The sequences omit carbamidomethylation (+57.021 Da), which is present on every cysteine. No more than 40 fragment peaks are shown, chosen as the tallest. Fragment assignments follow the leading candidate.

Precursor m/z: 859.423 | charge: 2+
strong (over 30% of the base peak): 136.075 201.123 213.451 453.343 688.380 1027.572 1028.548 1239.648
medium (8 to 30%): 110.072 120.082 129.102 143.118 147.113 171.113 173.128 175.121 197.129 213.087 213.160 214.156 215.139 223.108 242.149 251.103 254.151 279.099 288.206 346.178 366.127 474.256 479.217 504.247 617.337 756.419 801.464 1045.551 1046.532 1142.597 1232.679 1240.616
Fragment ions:
y9: 1027.572
y11: 1239.648
imm(Y): 136.075
b2: 201.123
y6: 688.380
y1: 175.121
int. DP: 213.087
y5: 617.337
a2: 173.128
y7: 801.464
b4: 479.217
int. YD: 279.099
y10: 1142.597
int. SY-CO: 223.108
int. SY: 251.103
b3-H2O: 346.178
y4: 504.247
Matches:
1. ISYDPDPELALNNTR (0.99)
PTMs: none
Formula: C74H116N20O27
Monoisotopic mass: 1716.8319 Da
Matched intensity: 50%
From protein: F420-dependent glucose-6-phosphate dehydrogenase (fgd1, P9WNE1)
Species: Mycobacterium tuberculosis
Measured neutral mass: 1716.831 Da

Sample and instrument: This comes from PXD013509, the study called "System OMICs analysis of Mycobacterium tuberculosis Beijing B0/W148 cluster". Organism(s): Mycobacterium tuberculosis. Sample details: material: cells; medium: Middlebrook 7H9 with OADC; extract: whole-cell lysate, in-gel trypsin digest. Peptides were produced with trypsin as the protease. The instrument was Q Exactive.